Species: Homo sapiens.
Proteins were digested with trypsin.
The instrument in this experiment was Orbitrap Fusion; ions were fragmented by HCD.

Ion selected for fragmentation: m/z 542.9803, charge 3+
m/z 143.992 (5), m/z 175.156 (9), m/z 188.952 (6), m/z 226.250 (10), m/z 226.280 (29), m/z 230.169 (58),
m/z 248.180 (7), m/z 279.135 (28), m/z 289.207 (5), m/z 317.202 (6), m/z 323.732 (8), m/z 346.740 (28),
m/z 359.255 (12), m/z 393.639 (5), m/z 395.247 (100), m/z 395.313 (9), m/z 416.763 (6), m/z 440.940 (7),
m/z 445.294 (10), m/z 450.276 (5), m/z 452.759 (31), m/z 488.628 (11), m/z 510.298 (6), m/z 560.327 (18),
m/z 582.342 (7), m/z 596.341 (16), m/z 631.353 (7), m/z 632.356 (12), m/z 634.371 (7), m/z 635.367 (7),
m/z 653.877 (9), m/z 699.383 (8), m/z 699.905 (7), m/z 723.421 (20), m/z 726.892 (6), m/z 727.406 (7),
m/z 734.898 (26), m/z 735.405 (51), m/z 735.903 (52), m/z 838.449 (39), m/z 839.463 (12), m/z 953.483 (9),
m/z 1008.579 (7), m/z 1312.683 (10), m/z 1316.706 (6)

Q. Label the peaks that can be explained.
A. y2 +PY (279.135), y4 +SK[+229.1629] (723.421), y5 +D (838.449), y6 +N[+0.9840] (953.483), b1 +[+229.1629]-S (317.202), b3++ +K[+229.1629]N[+0.9840] (395.247), b4++ +D (452.759), a1 (289.207), int. DSK[+229.1629] (560.327), cleaved tag (230.169)

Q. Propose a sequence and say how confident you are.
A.
1) [+229.1629]-SK[+229.1629]N[+0.9840]DSK[+229.1629]PY 98%

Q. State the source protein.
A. CUGBP Elav-like family member 1 (CELF1, Q92879), residues 479 to 486; number of other genes with the same peptide: 1.

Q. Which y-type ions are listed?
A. y2, y4, y5 and y6.

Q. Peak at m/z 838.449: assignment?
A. mz=838.449; ion=y5; description=the last 5 residues (DSKPY), charge 1+

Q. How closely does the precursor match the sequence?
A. Since the calculated m/z is 542.9817, the error works out to -2.6 ppm.